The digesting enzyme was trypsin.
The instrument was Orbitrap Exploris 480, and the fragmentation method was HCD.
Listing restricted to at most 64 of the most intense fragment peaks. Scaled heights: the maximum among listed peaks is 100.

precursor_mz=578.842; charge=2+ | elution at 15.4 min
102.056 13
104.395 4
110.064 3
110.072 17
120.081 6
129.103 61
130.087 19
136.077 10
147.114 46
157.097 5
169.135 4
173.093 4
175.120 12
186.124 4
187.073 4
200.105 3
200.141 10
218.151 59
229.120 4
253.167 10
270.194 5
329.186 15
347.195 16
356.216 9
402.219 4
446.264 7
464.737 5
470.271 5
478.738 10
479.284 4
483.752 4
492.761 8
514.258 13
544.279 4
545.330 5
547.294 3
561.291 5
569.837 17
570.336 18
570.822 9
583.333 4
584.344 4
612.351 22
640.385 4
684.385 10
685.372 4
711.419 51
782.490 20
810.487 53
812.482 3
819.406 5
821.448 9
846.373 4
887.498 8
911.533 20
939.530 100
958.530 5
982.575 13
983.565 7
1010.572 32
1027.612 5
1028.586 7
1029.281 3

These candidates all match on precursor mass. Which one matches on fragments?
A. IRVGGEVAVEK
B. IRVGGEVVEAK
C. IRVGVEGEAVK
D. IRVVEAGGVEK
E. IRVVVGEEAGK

IRVGGEVVEAK, choice B. Matched b and y ions per candidate: 9 for A, 13 for B, 7 for C, 4 for D and 4 for E.

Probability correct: 0.99
Marked peaks: imm. E at 102.056 | y1-H2O at 129.103 | y1-NH3 at 130.087 | y1 at 147.114 | VG internal at 157.097 | GE internal at 187.073 | y2-H2O at 200.141 | y2 at 218.151 | EV internal at 229.120 | b2-NH3 at 253.167 | b2 at 270.194 | y3-H2O at 329.186 | y3 at 347.195 | b7++ at 356.216 | y4 at 446.264 | b9++ at 470.271 | y5 at 545.330 | prec-H2O++ at 569.837 | prec-H2O++ isotope at 570.336 | b6 at 612.351 | b7 at 711.419 | a8 at 782.490 | b8 at 810.487 | a9 at 911.533 | b9 at 939.530 | a10 at 982.575 | b10 at 1010.572